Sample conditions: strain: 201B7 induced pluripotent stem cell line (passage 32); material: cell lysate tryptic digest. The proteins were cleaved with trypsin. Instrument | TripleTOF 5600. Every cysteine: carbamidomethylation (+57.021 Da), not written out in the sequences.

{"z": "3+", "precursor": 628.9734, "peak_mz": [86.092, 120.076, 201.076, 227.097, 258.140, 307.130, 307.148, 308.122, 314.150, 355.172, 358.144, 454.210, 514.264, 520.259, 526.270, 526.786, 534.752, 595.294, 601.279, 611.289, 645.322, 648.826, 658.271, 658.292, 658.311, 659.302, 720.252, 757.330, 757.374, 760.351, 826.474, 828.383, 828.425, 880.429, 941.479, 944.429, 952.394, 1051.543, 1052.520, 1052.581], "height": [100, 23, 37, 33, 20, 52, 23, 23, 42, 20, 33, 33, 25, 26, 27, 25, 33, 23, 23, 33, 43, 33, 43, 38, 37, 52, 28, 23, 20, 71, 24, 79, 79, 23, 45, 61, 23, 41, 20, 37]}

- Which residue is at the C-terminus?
  Lysine, i.e. K.

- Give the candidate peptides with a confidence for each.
  #1 MSIAELDPSIAVGFFCK: firm, 99%

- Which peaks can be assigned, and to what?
  307.15 y2; 314.15 b3-H2O; 454.21 y3; 601.28 y4; 645.32 b6; 658.29 y5; 757.37 y6; 760.35 b7; 941.48 y8; 944.43 b9

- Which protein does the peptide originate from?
  Cysteine protease ATG4B (ATG4B, Q9Y4P1), residues 308 to 324.

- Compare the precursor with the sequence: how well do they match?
  Error in ppm: -9.4 (calculated m/z 628.9793).

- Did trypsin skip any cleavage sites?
  Missed sites: 0.

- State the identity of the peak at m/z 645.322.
  The peak at m/z 645.322 belongs to b6, i.e. the first 6 residues (MSIAEL), charge 1+.